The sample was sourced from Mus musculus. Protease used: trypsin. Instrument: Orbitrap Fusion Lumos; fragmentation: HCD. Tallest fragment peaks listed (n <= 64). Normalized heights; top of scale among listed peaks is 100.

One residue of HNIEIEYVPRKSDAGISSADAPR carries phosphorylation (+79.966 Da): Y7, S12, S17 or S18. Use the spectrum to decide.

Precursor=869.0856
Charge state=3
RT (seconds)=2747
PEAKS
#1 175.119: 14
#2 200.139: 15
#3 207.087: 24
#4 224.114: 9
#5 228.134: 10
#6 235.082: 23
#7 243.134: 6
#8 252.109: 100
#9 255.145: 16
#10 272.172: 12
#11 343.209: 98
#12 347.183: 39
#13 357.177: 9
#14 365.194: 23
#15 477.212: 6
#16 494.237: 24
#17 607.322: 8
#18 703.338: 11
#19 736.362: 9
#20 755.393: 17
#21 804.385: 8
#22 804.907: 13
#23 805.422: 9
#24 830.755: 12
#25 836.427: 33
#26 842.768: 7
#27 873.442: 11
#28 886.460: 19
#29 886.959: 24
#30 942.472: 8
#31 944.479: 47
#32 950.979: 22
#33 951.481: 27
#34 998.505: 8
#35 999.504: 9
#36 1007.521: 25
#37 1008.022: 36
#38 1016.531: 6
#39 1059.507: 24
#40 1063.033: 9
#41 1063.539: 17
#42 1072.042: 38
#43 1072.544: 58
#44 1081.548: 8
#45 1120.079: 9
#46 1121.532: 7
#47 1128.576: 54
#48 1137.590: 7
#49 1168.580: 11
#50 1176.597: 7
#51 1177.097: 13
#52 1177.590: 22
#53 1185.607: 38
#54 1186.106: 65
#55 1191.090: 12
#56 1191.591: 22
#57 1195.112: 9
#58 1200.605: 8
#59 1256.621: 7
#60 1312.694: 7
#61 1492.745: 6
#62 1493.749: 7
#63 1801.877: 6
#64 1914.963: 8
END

A modification at S12 accounts for y15++ at 804.385 and b8 at 998.505, whereas one at Y7 does not. Putting the modification on S12 matches y7 at 703.338, y10 at 944.479 and y11 at 1059.507; putting it on S17 does not. What is seen for y7 at 703.338, y10 at 944.479 and y11 at 1059.507 fits S12 and does not fit S18. Site assignment: S12 (HNIEIEYVPRKS[+79.9663]DAGISSADAPR).

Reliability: 99%
Marked peaks:
175.119: y1
200.139: internal-NI-CO
224.114: a2
228.134: internal-NI
235.082: b2-NH3
243.134: internal-IE
252.109: b2
255.145: y2-NH3
272.172: y2
343.209: y3
347.183: b3-H2O
357.177: internal-NIE
365.194: b3
477.212: b4-NH3
494.237: b4
607.322: b5
703.338: y7
736.362: b6
755.393: y15-H3PO4++
804.385: y15++
836.427: precursor-H3PO4+++
873.442: y9
886.460: y17-H3PO4++
886.959: y17-H3PO4++ iso1
944.479: y10
950.979: y18-H3PO4++
951.481: y18-H3PO4++ iso1
998.505: b8
999.504: b8 iso1
1007.521: y19-H3PO4++
1008.022: y19-H3PO4++ iso1
1059.507: y11
1072.042: y20-H3PO4++
1072.544: y20-H3PO4++ iso1
1128.576: y21-H3PO4++
1168.580: y21-H2O++
1185.607: y22-H3PO4++
1186.106: y22-H3PO4++ iso1
1256.621: y13-H3PO4